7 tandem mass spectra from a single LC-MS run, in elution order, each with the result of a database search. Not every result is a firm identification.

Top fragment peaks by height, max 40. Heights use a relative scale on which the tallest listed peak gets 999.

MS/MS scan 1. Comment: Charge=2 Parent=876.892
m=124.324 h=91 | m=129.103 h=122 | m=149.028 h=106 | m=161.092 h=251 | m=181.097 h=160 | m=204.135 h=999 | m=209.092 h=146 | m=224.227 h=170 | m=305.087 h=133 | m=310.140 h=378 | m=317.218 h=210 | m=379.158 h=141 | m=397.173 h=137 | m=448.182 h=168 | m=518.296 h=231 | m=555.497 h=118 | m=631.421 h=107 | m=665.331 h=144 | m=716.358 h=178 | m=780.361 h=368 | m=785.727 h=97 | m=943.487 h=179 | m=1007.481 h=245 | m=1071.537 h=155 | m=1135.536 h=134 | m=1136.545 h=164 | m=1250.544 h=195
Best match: EPTSSDGANIDM[Oxidation]SNIGK as its M+1 isotope (confident, 99%)
Residues whose order the peaks leave open: E1-D6, G7-A8, N9-I10, S13-N14, G16-K17
Assigned peaks: 129.103 (y1-H2O); 204.135 (y2); 209.092 (b2-H2O); 310.140 (b3-H2O); 317.218 (y3); 397.173 (b4-H2O); 518.296 (y5); 665.331 (y6); 716.358 (y7-CH4SO); 780.361 (y7); 943.487 (y9-CH4SO); 1007.481 (y9); 1135.536 (y11); 1136.545 (y11 M+1)

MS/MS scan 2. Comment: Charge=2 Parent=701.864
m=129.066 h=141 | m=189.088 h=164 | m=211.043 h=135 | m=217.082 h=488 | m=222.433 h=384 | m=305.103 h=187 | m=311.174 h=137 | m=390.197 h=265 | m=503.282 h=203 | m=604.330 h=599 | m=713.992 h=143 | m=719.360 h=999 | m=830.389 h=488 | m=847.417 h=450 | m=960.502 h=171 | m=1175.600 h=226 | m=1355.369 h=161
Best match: GAVGGTIQN[Deamidated]TLGGEK (confident, 99%)
Residues whose order the peaks leave open: G1-A2, G4-T6, G12-K15
Assigned peaks: 129.066 (b2); 189.088 (int N[Deamidated]T-CO); 217.082 (int N[Deamidated]T); 390.197 (y4); 503.282 (y5); 604.330 (y6); 719.360 (y7); 830.389 (y8-NH3); 847.417 (y8); 960.502 (y9); 1175.600 (y12)

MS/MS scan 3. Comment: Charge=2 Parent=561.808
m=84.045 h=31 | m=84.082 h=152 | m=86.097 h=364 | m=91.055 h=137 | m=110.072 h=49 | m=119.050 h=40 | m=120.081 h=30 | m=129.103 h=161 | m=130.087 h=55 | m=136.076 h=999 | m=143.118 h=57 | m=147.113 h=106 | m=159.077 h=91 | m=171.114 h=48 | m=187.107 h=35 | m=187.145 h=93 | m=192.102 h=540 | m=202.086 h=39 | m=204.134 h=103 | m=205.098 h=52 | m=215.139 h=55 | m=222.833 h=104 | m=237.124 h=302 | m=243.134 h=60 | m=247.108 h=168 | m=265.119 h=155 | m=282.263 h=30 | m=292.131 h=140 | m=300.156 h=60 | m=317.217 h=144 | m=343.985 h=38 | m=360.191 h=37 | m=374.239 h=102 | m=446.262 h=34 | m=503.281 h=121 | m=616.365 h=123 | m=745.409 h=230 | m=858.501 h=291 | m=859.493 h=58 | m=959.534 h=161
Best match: YTLELE[Carbamidomethyl]GLK (possible, 60%); else something else (possible, 40%)
Assigned peaks: 84.045 (imm E-H2O); 84.082 (imm K-NH3); 86.097 (imm L/I); 129.103 (y1-H2O); 130.087 (y1-NH3); 136.076 (imm Y); 143.118 (int GL-CO); 147.113 (y1); 171.114 (int GL); 187.145 (int TL-CO); 215.139 (int TL); 237.124 (a2); 243.134 (int LE); 247.108 (b2-H2O); 265.119 (b2); 300.156 (int LE[Carbamidomethyl]); 317.217 (y3); 360.191 (b3-H2O); 503.281 (y4); 616.365 (y5); 745.409 (y6); 858.501 (y7); 959.534 (y8)

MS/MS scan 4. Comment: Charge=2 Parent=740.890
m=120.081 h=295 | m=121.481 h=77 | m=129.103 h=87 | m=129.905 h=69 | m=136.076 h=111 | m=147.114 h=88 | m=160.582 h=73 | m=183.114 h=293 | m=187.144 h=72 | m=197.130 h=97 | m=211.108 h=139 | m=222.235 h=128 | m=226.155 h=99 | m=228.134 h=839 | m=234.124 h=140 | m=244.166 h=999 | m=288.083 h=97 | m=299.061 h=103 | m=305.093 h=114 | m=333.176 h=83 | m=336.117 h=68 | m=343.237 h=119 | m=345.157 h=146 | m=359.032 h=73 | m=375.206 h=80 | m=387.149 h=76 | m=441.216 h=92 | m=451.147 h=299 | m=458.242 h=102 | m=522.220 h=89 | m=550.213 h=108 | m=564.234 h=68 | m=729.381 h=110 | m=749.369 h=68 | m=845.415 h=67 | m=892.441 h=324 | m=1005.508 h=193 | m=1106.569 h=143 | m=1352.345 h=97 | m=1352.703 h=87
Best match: INFTLYDD[Carbamidomethyl]VVPK (possible, 40%); else INFTLYD[Carbamidomethyl]DVVPK (unlikely, 35%); else something else (unlikely, 25%)
The peaks do not settle the modification site.
Assigned peaks (top candidate): 120.081 (imm F); 129.103 (y1-H2O); 136.076 (imm Y); 147.114 (y1); 197.130 (int VP); 211.108 (b2-NH3); 226.155 (y2-H2O); 228.134 (b2); 244.166 (y2); 288.083 (int DD[Carbamidomethyl]); 343.237 (y3); 375.206 (b3); 387.149 (int DD[Carbamidomethyl]V); 451.147 (int YDD[Carbamidomethyl]); 458.242 (b4-H2O); 550.213 (int YDD[Carbamidomethyl]V); 564.234 (int LYDD[Carbamidomethyl]); 729.381 (y6); 892.441 (y7); 1005.508 (y8); 1106.569 (y9)

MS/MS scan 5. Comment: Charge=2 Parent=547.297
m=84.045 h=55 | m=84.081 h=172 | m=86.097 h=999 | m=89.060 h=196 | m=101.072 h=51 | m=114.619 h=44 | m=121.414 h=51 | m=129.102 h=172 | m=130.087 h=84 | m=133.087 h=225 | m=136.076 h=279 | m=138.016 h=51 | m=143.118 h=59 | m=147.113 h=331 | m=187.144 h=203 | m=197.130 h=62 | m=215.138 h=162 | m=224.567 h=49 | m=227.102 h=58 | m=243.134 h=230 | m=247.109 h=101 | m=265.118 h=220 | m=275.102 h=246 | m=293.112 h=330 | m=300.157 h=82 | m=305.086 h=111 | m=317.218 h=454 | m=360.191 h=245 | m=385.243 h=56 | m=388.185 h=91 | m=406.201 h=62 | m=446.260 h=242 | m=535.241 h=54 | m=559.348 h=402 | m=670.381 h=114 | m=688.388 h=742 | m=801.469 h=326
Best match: [Formyl]-YTLELEGLK (probable, 85%); else something else (unlikely, 15%)
Residues whose order the peaks leave open: Y1-T2, G7-L8
Assigned peaks: 84.045 (imm E-H2O); 84.081 (imm K-NH3); 86.097 (imm L/I); 129.102 (y1-H2O); 130.087 (y1-NH3); 136.076 (imm Y); 147.113 (y1); 187.144 (int TL-CO); 197.130 (int TL-H2O); 215.138 (int TL); 243.134 (int LE); 265.118 (a2); 275.102 (b2-H2O); 293.112 (b2); 300.157 (int LEG); 317.218 (y3); 388.185 (b3-H2O); 406.201 (b3); 446.260 (y4); 535.241 (b4); 559.348 (y5); 670.381 (y6-H2O); 688.388 (y6); 801.469 (y7)

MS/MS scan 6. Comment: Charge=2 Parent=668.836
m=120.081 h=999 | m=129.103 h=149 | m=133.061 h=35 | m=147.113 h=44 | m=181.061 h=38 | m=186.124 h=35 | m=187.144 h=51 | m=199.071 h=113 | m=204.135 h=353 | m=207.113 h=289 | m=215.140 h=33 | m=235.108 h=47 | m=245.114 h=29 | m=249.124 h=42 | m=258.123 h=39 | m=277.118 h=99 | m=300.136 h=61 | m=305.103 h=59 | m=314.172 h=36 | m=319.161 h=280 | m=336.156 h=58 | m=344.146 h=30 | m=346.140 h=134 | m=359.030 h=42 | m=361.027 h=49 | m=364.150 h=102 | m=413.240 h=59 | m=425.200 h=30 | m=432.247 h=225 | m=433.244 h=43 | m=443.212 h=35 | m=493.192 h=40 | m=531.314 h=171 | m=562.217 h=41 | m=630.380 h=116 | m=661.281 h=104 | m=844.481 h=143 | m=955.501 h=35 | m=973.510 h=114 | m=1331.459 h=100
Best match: TIMEADLDKDGK as its M+1 isotope (possible, 60%); else something else (possible, 40%)
Assigned peaks: 129.103 (y1-H2O); 147.113 (y1); 186.124 (y2-H2O); 187.144 (a2); 204.135 (y2); 215.140 (b2); 319.161 (y3); 661.281 (b6)

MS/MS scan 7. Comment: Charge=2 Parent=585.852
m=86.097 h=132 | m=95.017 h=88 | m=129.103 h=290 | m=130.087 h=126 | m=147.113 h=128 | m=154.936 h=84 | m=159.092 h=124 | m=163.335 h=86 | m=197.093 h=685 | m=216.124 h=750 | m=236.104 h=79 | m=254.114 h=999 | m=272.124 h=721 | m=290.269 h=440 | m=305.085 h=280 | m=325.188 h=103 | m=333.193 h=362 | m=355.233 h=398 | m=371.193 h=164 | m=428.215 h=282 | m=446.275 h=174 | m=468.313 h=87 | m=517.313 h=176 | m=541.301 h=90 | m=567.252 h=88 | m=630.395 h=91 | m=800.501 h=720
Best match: [Formyl]-VSGVGLLALWK (probable, 90%)
Residues whose order the peaks leave open: V1-G3
Assigned peaks: 86.097 (imm L/I); 129.103 (y1-H2O); 130.087 (y1-NH3); 147.113 (y1); 159.092 (imm W); 197.093 (b2-H2O); 254.114 (b3-H2O); 272.124 (b3); 333.193 (y2); 355.233 (int GLLA); 371.193 (b4); 428.215 (b5); 446.275 (y3); 517.313 (y4); 541.301 (b6); 630.395 (y5); 800.501 (y7)

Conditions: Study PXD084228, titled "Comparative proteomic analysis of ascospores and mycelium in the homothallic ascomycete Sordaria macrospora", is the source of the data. Sample origin: Sordaria macrospora. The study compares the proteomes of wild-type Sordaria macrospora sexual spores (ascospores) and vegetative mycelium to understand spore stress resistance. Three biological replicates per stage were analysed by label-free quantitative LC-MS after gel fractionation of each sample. Experimental condition: genotype: wild type; medium: SWG medium. Proteins were digested with trypsin. MS/MS on Q Exactive HF, fragmentation by HCD.